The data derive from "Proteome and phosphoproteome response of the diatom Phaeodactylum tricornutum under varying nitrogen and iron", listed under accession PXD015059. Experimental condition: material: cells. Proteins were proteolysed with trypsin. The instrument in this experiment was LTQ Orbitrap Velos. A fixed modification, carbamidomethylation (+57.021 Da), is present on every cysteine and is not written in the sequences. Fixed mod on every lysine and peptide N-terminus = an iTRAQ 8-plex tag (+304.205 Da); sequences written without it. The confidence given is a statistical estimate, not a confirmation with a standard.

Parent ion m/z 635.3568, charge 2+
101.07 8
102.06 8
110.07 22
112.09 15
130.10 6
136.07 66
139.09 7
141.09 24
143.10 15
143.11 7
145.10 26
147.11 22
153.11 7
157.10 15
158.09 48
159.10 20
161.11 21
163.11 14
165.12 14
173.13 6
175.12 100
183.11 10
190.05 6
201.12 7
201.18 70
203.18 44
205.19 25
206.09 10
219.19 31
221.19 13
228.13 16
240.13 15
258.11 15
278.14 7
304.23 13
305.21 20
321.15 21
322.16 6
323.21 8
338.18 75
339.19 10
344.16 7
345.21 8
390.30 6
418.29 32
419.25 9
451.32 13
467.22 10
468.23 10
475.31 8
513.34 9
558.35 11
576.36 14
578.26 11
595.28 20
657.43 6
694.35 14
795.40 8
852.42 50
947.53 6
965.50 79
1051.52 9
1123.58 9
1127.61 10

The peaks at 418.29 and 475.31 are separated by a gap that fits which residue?
The two peaks differ by 57.02; this matches glycine (G), residue mass 57.02.

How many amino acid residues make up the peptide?
8 residues.

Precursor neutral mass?
Applying (m/z − 1.00728) × 2 yields 1268.699 Da.

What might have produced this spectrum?
IGTVQEYR - very high, 99%

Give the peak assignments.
[(101.07, "imm Q"), (102.06, "imm E"), (112.09, "imm R-NH3"), (136.07, "imm Y"), (158.09, "y1-NH3"), (175.12, "y1"), (321.15, "y2-NH3"), (338.18, "y2"), (390.30, "a1"), (418.29, "b1"), (467.22, "y3"), (475.31, "b2"), (558.35, "b3-H2O"), (576.36, "b3"), (578.26, "y4-NH3"), (595.28, "y4"), (657.43, "b4-H2O"), (694.35, "y5"), (795.40, "y6"), (852.42, "y7")]

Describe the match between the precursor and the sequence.
The calculated m/z equals 635.3589; accordingly, the error equals -3.2 ppm.

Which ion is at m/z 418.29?
The peak at m/z 418.29 is assigned to b1, which represents the first residue (I), charge 1+.

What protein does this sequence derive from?
J domain-containing protein (PHATRDRAFT_27039, B7FXR6), residues 388 to 395.